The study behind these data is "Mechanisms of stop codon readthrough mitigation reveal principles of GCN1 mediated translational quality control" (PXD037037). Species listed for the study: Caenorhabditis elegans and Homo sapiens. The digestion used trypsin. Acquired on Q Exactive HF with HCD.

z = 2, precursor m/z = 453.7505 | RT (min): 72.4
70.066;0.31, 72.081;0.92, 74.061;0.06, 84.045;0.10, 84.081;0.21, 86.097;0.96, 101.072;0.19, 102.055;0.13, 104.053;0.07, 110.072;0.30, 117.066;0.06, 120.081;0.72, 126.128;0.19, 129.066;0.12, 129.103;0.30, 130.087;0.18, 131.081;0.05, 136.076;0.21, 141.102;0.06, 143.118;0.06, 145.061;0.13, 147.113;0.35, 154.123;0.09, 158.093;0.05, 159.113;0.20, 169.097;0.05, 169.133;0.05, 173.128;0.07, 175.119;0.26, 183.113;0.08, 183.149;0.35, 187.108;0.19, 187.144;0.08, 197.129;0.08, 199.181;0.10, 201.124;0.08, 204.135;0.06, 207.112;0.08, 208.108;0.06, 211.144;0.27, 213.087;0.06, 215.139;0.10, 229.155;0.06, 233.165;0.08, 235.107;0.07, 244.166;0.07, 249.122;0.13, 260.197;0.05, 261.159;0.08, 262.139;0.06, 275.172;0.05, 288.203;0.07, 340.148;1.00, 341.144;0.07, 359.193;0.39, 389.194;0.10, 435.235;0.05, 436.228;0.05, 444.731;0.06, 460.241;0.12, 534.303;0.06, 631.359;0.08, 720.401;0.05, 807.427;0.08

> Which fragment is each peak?
70.066 (imm P), 72.081 (imm V), 74.061 (imm T), 84.081 (imm K-NH3), 86.097 (imm L/I), 120.081 (imm F), 129.103 (y(1)-H2O+), 130.087 (y(1)-NH3+), 147.113 (y(1)+), 159.113 (a(2)+), 169.097 (b(2)-H2O+), 187.108 (b(2)+), 187.144 (int LT-CO), 197.129 (int LT-H2O), 207.112 (int SF-CO), 213.087 (int PD), 215.139 (int LT), 233.165 (int FL-CO), 235.107 (int SF), 261.159 (int FL), 262.139 (y(2)+), 359.193 (y(3)+), 460.241 (y(4)+), 807.427 (y(7)+)

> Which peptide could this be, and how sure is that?
- VSFLTPDK - firm, 99%

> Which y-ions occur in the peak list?
y1, y2, y3, y4 and y7.

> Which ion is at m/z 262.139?
The annotation at m/z 262.139 is y(2)+, which stands for the last 2 residues (DK), charge 1+.

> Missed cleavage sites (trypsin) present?
Zero.

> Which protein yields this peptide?
Pre-rRNA-processing protein TSR1 homolog (tag-151, Q19329, Caenorhabditis elegans), residues 132 to 139.